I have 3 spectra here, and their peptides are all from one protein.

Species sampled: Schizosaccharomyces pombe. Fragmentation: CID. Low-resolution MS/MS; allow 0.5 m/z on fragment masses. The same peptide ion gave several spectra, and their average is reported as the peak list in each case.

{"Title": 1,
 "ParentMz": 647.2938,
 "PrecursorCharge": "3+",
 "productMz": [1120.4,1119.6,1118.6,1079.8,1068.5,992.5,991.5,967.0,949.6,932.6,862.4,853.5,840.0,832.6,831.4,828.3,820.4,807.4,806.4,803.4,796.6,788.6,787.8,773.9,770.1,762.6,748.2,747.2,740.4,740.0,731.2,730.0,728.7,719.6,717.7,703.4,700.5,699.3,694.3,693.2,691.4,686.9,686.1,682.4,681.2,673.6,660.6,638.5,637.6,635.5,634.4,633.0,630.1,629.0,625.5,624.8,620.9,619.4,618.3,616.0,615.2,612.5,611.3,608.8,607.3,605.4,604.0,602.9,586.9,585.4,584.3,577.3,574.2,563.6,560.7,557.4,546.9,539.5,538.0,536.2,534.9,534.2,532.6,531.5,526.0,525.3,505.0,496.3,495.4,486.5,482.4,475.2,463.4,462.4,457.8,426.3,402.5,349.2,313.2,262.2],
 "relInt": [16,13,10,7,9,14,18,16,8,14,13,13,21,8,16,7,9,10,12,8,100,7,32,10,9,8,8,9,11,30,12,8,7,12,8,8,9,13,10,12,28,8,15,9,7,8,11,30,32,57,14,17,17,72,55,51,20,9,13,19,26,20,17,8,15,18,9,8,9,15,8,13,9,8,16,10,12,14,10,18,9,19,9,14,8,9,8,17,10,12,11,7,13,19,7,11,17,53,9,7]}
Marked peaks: 796.6 b13²⁺, 625.5 b10²⁺, 349.2 y3, 787.8 y13²⁺, 740.0 b12²⁺, 691.4 y6, 840.0 b14²⁺, 462.4 y4, 991.5 b8, 496.3 b8²⁺, 560.7 b9²⁺, 992.5 b8 isotope, 577.3 y5, 699.3 b6, 862.4 b7, 820.4 y7, 803.4 y7-NH3, 949.6 y8, 475.2 y8²⁺, 262.2 y2
Top candidate: DIHAVYYEEENDISSR - very strong

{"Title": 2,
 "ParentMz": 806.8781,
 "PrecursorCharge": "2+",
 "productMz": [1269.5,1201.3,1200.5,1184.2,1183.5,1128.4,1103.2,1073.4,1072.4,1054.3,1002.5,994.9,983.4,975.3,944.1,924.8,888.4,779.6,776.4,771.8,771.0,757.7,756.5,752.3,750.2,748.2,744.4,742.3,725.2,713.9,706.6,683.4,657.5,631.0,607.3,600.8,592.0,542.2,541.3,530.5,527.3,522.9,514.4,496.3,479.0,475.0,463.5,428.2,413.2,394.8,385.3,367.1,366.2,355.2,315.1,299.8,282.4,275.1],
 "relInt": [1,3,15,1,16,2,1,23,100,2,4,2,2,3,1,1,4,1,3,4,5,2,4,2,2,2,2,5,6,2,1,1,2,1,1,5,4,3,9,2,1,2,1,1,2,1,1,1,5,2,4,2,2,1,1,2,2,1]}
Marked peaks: 1072.4 y9, 1073.4 y9 isotope, 1183.5 y10-NH3, 1200.5 y10, 541.3 b5, 413.2 b4, 600.8 y10²⁺, 1002.5 b9, 385.3 a4, 975.3 y8, 1201.3 y10 isotope, 542.2 b5 isotope, 1054.3 y9-H2O, 713.9 y12²⁺
Top candidate: ADLIQPSYNYDGEK - very strong

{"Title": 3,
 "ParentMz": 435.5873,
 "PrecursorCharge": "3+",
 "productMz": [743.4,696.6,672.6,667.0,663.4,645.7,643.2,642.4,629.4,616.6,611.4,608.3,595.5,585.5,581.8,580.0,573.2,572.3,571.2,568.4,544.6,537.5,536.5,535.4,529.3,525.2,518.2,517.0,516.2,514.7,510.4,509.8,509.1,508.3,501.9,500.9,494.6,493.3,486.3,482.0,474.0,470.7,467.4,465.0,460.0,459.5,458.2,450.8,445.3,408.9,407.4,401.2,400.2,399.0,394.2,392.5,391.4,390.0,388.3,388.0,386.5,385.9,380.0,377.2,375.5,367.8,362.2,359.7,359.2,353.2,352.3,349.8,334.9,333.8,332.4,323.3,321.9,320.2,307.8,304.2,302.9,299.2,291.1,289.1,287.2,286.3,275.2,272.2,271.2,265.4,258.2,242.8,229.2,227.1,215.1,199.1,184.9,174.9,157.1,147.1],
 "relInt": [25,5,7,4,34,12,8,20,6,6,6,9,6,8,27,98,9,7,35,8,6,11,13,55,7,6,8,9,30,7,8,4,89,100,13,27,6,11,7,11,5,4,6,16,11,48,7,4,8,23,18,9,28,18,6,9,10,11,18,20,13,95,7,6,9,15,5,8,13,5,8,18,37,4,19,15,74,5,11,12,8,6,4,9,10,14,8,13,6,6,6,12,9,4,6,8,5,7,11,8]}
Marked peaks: 580.0 b10²⁺, 385.9 b7²⁺, 321.9 b6²⁺, 535.4 y4, 459.5 b8²⁺, 663.4 y5, 516.2 b9²⁺, 642.4 b6, 332.4 y5²⁺, 388.3 y3, 367.8 y6²⁺, 286.3 b5²⁺, 536.5 y4 isotope, 304.2 b2, 147.1 y1, 275.2 y2, 458.2 b4, 258.2 y2-NH3
Top candidate: FRPGLAQFLQK - very strong

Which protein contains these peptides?
RNA polymerase II subunit A C-terminal domain phosphatase (fcp1, Q9P376).

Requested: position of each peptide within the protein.
FRPGLAQFLQK (222-232), DIHAVYYEEENDISSR (455-470), ADLIQPSYNYDGEK (663-676).

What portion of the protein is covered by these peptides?
6% (41 of 723 residues).